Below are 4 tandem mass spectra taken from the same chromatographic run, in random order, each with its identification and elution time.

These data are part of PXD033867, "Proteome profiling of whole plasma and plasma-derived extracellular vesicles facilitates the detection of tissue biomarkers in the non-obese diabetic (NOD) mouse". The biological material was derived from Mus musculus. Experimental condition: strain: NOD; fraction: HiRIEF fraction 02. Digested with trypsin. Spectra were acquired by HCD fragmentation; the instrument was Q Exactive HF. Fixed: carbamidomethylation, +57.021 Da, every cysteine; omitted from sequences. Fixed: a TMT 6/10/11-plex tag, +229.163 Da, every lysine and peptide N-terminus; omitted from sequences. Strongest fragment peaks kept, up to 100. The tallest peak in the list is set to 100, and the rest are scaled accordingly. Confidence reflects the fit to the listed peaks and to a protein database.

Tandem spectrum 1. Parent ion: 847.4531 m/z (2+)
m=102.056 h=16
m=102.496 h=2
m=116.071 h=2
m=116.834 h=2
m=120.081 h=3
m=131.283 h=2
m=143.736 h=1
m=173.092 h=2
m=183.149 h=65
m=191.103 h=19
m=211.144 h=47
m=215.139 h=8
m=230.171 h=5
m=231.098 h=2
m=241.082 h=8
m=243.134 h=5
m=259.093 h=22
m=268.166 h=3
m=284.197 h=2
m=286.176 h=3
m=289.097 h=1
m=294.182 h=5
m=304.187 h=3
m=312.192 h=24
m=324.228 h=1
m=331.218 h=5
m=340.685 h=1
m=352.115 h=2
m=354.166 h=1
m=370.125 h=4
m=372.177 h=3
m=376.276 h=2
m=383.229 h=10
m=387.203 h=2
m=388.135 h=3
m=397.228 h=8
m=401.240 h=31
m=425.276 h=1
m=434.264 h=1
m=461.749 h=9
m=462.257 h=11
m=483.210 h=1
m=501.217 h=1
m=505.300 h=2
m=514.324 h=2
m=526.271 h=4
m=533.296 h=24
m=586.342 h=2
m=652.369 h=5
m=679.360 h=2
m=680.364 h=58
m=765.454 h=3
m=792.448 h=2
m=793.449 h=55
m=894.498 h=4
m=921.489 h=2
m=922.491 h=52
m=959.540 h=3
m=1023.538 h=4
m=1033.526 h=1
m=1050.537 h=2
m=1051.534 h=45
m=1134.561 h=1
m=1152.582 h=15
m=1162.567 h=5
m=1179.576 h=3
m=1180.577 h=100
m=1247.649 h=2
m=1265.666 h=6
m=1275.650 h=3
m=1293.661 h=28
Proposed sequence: TMAFLEEELPITA
Estimated confidence: 99%
Fragment matches: 102.056: imm. E, 120.081: imm. F, 173.092: y2-H2O, 183.149: LP-CO internal, 191.103: y2, 211.144: LP internal, 215.139: IT internal, 230.171: tag ion, 231.098: EE-CO internal, 241.082: EE-H2O internal, 243.134: LE internal, 259.093: EE internal, 286.176: y3-H2O, 294.182: PIT-H2O internal, 304.187: y3, 312.192: PIT internal, 324.228: LPI internal, 331.218: b1, 354.166: LEE-H2O internal, 370.125: EEE-H2O internal, 372.177: LEE internal, 383.229: y4-H2O, 388.135: EEE internal, 401.240: y4, 425.276: LPIT internal, 434.264: a2, 462.257: b2, 501.217: LEEE internal, 505.300: a3, 514.324: y5, 533.296: b3, 652.369: a4, 680.364: b4, 765.454: a5, 793.449: b5, 894.498: a6, 922.491: b6, 1023.538: a7, 1033.526: b7-H2O, 1051.534: b7, 1152.582: a8, 1162.567: b8-H2O, 1180.577: b8, 1265.666: a9, 1275.650: b9-H2O, 1293.661: b9
Recorded at 60.5 min

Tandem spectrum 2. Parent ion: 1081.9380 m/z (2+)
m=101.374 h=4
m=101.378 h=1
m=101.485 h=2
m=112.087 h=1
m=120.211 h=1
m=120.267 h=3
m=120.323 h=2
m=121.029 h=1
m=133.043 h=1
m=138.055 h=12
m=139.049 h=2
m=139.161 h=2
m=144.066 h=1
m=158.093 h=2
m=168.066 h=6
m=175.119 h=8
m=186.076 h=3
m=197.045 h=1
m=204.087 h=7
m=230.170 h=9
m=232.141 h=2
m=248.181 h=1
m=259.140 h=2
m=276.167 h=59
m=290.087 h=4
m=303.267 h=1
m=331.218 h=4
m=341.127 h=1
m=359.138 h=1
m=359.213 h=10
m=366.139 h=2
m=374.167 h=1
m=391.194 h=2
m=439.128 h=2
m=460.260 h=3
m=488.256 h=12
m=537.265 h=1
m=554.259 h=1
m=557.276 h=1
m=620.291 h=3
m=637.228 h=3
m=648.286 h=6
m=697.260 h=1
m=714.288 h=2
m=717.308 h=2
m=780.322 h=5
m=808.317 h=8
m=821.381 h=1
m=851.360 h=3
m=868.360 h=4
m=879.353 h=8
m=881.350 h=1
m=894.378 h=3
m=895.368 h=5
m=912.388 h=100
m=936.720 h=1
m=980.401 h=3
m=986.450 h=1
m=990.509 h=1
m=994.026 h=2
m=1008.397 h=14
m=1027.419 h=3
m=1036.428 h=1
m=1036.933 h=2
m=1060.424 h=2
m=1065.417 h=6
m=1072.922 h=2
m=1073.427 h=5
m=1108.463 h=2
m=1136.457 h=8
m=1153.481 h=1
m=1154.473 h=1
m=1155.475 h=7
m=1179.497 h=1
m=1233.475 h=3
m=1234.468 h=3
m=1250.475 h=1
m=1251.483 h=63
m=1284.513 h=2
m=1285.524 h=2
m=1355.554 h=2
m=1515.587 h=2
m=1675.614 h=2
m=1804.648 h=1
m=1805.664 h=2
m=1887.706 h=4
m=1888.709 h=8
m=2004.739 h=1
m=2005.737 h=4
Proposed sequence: EECCAEGADPTCYDTR
Estimated confidence: 99%
Fragment matches: 112.087: imm. R-NH3, 133.043: imm. C(cam), 158.093: y1-NH3, 175.119: y1, 230.170: tag ion, 259.140: y2-NH3, 276.167: y2, 331.218: a1, 341.127: PTC-H2O internal, 359.138: PTC internal, 359.213: b1, 374.167: y3-NH3, 391.194: y3, 439.128: CYD internal, 460.260: a2, 488.256: b2, 554.259: y4, 620.291: a3, 637.228: PTCYD internal, 648.286: b3, 697.260: y5-NH3, 714.288: y5, 780.322: a4, 808.317: b4, 851.360: a5, 879.353: b5, 894.378: y7-H2O, 895.368: y7-NH3, 912.388: y7, 980.401: a6, 1008.397: b6, 1027.419: y8, 1065.417: b7, 1072.922: p-H2O²⁺, 1073.427: p-NH3²⁺, 1108.463: a8, 1136.457: b8, 1155.475: y10, 1233.475: b9-H2O, 1234.468: b9-H2O+i, 1251.483: b9, 1284.513: y11, 1285.524: y11+i, 1355.554: y12, 1515.587: y13, 1675.614: y14, 1804.648: y15, 1805.664: y15+i, 1887.706: b14, 1888.709: b14+i
Recorded at 27.1 min

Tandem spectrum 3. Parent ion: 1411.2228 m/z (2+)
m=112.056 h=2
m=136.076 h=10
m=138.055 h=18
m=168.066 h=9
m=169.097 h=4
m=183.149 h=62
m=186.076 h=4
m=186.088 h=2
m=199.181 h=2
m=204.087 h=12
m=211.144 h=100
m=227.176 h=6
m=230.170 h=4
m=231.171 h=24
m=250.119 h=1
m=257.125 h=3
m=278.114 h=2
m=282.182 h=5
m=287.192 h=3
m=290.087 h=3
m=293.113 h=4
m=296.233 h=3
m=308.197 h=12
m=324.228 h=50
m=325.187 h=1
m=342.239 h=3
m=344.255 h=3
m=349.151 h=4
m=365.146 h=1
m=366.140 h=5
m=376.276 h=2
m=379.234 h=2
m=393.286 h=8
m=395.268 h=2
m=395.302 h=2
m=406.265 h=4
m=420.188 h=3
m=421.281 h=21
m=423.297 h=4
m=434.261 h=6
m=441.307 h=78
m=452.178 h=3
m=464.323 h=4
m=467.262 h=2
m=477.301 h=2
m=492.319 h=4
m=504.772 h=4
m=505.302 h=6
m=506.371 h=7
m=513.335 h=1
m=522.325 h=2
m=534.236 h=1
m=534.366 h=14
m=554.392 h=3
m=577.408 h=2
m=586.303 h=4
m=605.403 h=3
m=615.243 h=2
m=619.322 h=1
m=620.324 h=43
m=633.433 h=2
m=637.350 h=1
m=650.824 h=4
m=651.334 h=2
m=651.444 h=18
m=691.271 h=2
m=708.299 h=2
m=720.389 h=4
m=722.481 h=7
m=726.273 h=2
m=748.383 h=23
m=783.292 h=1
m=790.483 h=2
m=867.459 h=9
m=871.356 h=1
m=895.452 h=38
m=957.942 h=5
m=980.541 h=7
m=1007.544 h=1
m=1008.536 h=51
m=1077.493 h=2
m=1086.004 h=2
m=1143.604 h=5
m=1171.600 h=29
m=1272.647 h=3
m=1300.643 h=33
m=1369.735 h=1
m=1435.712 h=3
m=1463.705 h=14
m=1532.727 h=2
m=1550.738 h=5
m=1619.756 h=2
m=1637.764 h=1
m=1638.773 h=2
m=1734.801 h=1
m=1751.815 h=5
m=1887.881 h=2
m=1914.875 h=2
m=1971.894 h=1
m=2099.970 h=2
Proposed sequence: GFADQFLYEYSSNYGQAPLPLLV
Estimated confidence: 99%
Fragment matches: 136.076: imm. Y, 169.097: AP internal, 183.149: PL-CO internal, 186.088: GQ internal, 199.181: LL-CO internal, 211.144: PL internal, 227.176: LL internal, 230.170: tag ion, 231.171: y2, 250.119: NY-CO internal, 257.125: GQA internal, 278.114: NY internal, 282.182: APL internal, 287.192: b1, 293.113: YE internal, 308.197: PLP internal, 324.228: LPL internal, 344.255: y3, 349.151: YGQ internal, 365.146: SNY internal, 379.234: APLP internal, 406.265: a2, 420.188: YGQA internal, 421.281: PLPL internal, 423.297: y4-H2O, 434.261: b2, 441.307: y4, 452.178: YSSN internal, 477.301: a3, 505.302: b3, 534.366: PLPLL internal, 554.392: y5, 620.324: b4, 651.444: y6, 720.389: a5, 722.481: y7, 748.383: b5, 867.459: a6, 895.452: b6, 980.541: a7, 1008.536: b7, 1143.604: a8, 1171.600: b8, 1272.647: a9, 1300.643: b9, 1435.712: a10, 1463.705: b10, 1532.727: b11-H2O, 1550.738: b11, 1619.756: b12-H2O, 1637.764: b12, 1638.773: b12+i, 1734.801: b13-NH3, 1751.815: b13, 1914.875: b14, 1971.894: b15, 2099.970: b16
Recorded at 64.2 min

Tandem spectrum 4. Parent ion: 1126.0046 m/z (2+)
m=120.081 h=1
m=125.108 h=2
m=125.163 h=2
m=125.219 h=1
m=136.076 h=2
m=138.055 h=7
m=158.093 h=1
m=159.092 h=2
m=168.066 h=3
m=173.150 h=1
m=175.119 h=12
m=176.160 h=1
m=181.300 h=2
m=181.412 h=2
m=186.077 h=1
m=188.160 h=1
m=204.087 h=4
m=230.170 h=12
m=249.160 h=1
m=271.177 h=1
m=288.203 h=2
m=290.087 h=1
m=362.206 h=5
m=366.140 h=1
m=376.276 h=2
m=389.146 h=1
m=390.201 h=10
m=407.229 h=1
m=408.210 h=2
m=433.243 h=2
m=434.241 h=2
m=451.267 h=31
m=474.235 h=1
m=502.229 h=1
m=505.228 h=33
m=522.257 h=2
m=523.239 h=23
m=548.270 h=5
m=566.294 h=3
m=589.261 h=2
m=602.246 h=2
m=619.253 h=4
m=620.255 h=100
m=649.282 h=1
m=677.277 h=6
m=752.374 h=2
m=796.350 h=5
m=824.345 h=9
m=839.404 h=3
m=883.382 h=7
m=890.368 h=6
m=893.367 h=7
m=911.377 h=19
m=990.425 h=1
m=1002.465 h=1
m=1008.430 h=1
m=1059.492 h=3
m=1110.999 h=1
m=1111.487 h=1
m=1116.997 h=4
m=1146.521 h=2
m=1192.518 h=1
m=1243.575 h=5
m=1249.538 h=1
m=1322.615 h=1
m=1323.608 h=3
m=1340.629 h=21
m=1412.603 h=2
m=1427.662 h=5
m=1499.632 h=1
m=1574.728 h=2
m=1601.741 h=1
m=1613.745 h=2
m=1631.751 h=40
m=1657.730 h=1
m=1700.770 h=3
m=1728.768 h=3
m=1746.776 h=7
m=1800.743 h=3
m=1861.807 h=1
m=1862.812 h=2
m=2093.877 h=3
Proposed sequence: CDN(+0.98)GFSPPSGYSWDYLR
Estimated confidence: 99%
Fragment matches: 120.081: imm. F, 136.076: imm. Y, 158.093: y1-NH3, 159.092: imm. W, 175.119: y1, 230.170: tag ion, 271.177: y2-NH3, 288.203: y2, 362.206: a1, 389.146: SWD internal, 390.201: b1, 434.241: y3-NH3, 451.267: y3, 502.229: PPSGY internal, 505.228: b2, 566.294: y4, 589.261: PPSGYS internal, 602.246: b3-H2O, 620.255: b3, 649.282: a4, 677.277: b4, 752.374: y5, 796.350: a5, 824.345: b5, 839.404: y6, 883.382: a6, 893.367: b6-H2O, 911.377: b6, 990.425: b7-H2O, 1002.465: y7, 1008.430: b7, 1059.492: y8, 1116.997: p-H2O²⁺, 1146.521: y9, 1192.518: b9, 1243.575: y10, 1249.538: b10, 1322.615: y11-H2O, 1323.608: y11-NH3, 1340.629: y11, 1412.603: b11, 1427.662: y12, 1499.632: b12, 1574.728: y13, 1613.745: y14-H2O, 1631.751: y14, 1728.768: y15-H2O, 1746.776: y15, 1800.743: b14, 1861.807: y16, 1862.812: y16+i
Recorded at 47.9 min